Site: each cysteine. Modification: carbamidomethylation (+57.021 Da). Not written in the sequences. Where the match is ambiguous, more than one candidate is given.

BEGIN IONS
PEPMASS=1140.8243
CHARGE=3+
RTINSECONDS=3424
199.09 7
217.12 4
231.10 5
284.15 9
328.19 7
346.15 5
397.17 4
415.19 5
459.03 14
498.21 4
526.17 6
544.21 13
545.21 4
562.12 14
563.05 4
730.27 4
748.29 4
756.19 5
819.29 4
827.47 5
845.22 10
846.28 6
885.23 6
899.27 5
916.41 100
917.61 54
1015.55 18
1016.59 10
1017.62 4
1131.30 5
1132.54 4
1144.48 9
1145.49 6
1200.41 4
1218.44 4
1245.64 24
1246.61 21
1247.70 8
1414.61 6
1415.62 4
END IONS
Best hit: ESESEPADPGDVEEEEMDSITEVPANCSVLR (fairly confident)
Modified residues: only the fixed ones
Intensity explained: 65%
Neutral mass: 3419.451 Da
Stretches of unproven order: E1-S2, S4-E5, P6-D8, P9-I20, N26-R31
Peak annotations: b2-H2O (199.09), b2 (217.12), b3-H2O (328.19), b3 (346.15), b4-H2O (415.19), y8^2 (459.03), b5-H2O (544.21), b5-H2O isotope (545.21), b5 (562.12), b5 isotope (563.05), y6 (748.29), y7 (819.29), b8 (845.22), y8 (916.41), y9 (1015.55), y9 isotope (1016.59), y10 (1144.48), y10 isotope (1145.49), y11 (1245.64), y11 isotope (1246.61)

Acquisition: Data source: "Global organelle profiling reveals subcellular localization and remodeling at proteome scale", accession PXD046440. Species listed for the study: Homo sapiens and Human coronavirus OC43. Sample details: strain: HEK293; material: cells. The proteins underwent trypsin digestion. Data were collected with HCD fragmentation on Orbitrap Fusion Lumos. Fragment masses are of low resolution, good to about 0.5 m/z.